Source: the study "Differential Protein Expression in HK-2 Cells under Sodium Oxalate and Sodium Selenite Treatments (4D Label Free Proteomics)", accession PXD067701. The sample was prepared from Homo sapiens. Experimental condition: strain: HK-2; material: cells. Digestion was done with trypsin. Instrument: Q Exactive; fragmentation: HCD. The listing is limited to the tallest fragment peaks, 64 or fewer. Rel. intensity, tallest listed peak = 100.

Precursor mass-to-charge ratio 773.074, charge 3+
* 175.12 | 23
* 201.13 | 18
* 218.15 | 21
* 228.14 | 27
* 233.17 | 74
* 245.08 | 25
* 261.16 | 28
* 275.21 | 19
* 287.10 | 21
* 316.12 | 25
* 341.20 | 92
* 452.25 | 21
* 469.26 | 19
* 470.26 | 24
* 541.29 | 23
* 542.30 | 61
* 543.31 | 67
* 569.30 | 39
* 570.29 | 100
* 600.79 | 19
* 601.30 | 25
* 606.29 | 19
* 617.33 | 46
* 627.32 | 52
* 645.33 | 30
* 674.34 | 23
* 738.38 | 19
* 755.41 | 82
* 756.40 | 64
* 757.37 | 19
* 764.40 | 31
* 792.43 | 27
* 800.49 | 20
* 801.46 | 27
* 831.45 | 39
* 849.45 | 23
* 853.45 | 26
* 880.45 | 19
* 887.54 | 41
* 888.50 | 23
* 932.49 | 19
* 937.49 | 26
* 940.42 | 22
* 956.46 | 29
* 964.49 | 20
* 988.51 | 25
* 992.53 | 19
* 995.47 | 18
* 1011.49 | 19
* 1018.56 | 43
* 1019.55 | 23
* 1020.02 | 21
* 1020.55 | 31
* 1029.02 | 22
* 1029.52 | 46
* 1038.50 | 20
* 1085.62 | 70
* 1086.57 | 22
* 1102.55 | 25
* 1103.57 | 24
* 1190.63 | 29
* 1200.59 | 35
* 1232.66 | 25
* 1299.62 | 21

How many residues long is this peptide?
Residue count: 19.

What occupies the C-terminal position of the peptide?
K, that is, lysine.

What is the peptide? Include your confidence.
LFETEHSQLDVMEQLELKK, probability 0.99

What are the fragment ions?
233.17 -> a2; 1029.52 -> y17²⁺+i; 1018.56 -> y8; 887.54 -> y7; 956.46 -> b16-H2O²⁺; 261.16 -> b2; 1102.55 -> y18²⁺; 1232.66 -> y10; 601.30 -> b10²⁺+i; 849.45 -> y14²⁺; 1029.02 -> y17²⁺; 1020.02 -> y17-H2O²⁺; 1299.62 -> b11; 964.49 -> y16²⁺; 600.79 -> b10²⁺; 275.21 -> y2